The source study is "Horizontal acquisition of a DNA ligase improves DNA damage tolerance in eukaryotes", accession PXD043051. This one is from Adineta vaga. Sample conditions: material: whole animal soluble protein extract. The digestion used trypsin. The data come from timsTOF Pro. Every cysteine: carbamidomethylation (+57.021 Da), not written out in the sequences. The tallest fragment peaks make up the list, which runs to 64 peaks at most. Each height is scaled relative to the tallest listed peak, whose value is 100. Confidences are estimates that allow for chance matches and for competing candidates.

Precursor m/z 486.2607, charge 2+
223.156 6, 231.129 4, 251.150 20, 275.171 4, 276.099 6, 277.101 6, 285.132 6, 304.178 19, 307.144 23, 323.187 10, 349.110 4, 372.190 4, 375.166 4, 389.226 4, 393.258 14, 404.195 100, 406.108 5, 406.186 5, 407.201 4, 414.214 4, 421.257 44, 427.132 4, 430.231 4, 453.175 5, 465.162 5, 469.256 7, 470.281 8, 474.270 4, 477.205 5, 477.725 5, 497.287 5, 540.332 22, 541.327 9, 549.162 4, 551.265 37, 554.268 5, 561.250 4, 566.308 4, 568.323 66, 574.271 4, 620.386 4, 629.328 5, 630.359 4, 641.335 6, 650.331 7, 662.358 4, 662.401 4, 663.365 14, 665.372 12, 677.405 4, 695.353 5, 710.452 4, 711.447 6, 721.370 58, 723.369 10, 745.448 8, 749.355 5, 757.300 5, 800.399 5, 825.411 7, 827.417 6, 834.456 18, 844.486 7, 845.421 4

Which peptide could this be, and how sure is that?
{"HLAVFPCK": 0.99}

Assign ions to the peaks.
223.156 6 a2, 231.129 4 unassigned, 251.150 20 b2, 275.171 4 unassigned, 276.099 6 unassigned, 277.101 6 unassigned, 285.132 6 unassigned, 304.178 19 b3-H2O, 307.144 23 y2, 323.187 10 unassigned, 349.110 4 unassigned, 372.190 4 unassigned, 375.166 4 unassigned, 389.226 4 unassigned, 393.258 14 unassigned, 404.195 100 y3, 406.108 5 unassigned, 406.186 5 unassigned, 407.201 4 unassigned, 414.214 4 unassigned, 421.257 44 b4, 427.132 4 unassigned, 430.231 4 unassigned, 453.175 5 unassigned, 465.162 5 unassigned, 469.256 7 unassigned, 470.281 8 unassigned, 474.270 4 unassigned, 477.205 5 unassigned, 477.725 5 unassigned, 497.287 5 unassigned, 540.332 22 a5, 541.327 9 unassigned, 549.162 4 unassigned, 551.265 37 y4, 554.268 5 unassigned, 561.250 4 unassigned, 566.308 4 unassigned, 568.323 66 b5, 574.271 4 unassigned, 620.386 4 unassigned, 629.328 5 unassigned, 630.359 4 unassigned, 641.335 6 unassigned, 650.331 7 y5, 662.358 4 unassigned, 662.401 4 unassigned, 663.365 14 unassigned, 665.372 12 b6, 677.405 4 unassigned, 695.353 5 unassigned, 710.452 4 unassigned, 711.447 6 unassigned, 721.370 58 y6, 723.369 10 unassigned, 745.448 8 unassigned, 749.355 5 unassigned, 757.300 5 unassigned, 800.399 5 unassigned, 825.411 7 b7, 827.417 6 unassigned, 834.456 18 y7, 844.486 7 unassigned, 845.421 4 unassigned

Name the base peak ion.
m/z 404.195 = y3; the last 3 residues (PCK), charge 1+.